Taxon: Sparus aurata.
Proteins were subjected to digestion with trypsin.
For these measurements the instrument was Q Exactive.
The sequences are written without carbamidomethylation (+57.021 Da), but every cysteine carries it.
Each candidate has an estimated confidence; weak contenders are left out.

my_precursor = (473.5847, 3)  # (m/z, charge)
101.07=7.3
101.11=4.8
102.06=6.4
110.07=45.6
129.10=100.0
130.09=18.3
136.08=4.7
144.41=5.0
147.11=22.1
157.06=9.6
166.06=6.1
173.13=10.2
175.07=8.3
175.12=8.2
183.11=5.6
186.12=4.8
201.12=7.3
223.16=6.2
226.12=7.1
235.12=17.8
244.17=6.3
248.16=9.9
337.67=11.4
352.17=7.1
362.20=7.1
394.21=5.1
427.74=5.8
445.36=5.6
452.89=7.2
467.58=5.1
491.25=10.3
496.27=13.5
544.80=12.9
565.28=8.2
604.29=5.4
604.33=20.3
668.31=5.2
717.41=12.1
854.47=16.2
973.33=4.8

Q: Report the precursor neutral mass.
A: 1417.732 Da, which is the difference m/z − 1.00728 multiplied by 3.

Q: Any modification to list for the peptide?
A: No, there is none to report.

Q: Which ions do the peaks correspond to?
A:
147.11: y1+ +K
248.16: y2+ +T
362.20: y3+ +N
491.25: y4+ +E
604.33: y5+ +L
717.41: y6+ +I
854.47: y7+ +H
427.74: y7++
496.27: y8++ +H
544.80: y9++ +P
565.28: b5+
129.10: y1-H2O+
130.09: y1-NH3+
175.07: a2+
467.58: precursor-H2O+++
235.12: int. PH
101.11: imm. K
102.06: imm. E
110.07: imm. H

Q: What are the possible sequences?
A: SDKPHHILENTK
Certainty: 0.99